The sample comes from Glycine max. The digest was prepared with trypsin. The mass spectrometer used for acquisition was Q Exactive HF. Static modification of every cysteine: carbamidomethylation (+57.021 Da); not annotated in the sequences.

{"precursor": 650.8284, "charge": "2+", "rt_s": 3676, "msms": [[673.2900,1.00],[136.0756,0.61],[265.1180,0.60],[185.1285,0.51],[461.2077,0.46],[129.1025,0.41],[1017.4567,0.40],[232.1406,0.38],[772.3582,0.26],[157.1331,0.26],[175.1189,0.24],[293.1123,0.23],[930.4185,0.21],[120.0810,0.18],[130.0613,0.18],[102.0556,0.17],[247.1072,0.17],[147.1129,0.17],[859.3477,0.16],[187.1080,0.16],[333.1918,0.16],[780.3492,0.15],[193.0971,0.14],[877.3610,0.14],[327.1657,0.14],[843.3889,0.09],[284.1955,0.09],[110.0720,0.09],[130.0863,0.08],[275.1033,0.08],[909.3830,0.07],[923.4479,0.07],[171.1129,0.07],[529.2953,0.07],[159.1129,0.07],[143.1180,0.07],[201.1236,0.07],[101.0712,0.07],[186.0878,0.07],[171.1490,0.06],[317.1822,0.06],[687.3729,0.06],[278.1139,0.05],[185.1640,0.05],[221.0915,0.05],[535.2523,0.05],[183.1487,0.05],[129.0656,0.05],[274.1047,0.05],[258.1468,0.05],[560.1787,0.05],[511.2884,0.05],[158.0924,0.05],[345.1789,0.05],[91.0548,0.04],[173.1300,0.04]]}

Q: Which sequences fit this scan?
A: LAVSSAVPDGGDGR
Estimated probability: 99%
Competing matches: none

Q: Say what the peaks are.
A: 143.12 (AV-CO internal) | 157.13 (a2) | 158.09 (y1-NH3) | 159.11 (VS-CO internal) | 171.11 (AV internal) | 175.12 (y1) | 185.13 (b2) | 187.11 (VS internal) | 232.14 (y2) | 284.20 (b3) | 345.18 (AVSS internal) | 461.21 (y5) | 511.29 (b6-H2O) | 529.30 (b6) | 673.29 (y7) | 772.36 (y8) | 843.39 (y9) | 930.42 (y10) | 1017.46 (y11)

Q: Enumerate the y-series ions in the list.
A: y1, y2, y5, y7, y8, y9, y10 and y11.

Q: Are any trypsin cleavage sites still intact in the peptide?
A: Zero.

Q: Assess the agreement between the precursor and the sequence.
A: Calculated m/z 650.8282 implies an error of +0.3 ppm.